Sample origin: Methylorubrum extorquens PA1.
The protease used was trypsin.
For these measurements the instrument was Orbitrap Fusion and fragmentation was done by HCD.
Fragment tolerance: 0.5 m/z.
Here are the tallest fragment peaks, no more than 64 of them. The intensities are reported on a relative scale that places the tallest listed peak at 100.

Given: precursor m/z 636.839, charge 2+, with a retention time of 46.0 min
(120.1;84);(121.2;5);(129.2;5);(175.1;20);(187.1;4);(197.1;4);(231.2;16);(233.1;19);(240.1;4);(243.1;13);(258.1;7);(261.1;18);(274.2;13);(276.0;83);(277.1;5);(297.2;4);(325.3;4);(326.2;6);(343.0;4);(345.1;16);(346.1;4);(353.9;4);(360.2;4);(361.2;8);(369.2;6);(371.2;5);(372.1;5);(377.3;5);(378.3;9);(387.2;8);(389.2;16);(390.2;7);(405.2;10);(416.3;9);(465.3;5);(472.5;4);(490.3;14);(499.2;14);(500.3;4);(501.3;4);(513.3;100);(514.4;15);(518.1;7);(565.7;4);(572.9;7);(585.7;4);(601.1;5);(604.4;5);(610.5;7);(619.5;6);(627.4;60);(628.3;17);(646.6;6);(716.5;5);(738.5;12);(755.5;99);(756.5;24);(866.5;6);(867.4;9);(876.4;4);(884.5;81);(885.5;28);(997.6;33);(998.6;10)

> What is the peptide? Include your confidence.
GAFLEQNPAAVR (99%)

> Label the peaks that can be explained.
ion	m/z
immonium F	120.1
b2	129.2
y1	175.1
b3-H2O	258.1
y2	274.2
b3	276.0
a4	361.2
b4-H2O	371.2
y7²⁺	378.3
b4	389.2
y4	416.3
a5	490.3
y9²⁺	499.2
y5	513.3
y5 iso1	514.4
y10²⁺	572.9
y6	627.4
y7-NH3	738.5
y7	755.5
y7 iso1	756.5
y8-H2O	866.5
y8-NH3	867.4
y8	884.5
y8 iso1	885.5
y9	997.6
y9 iso1	998.6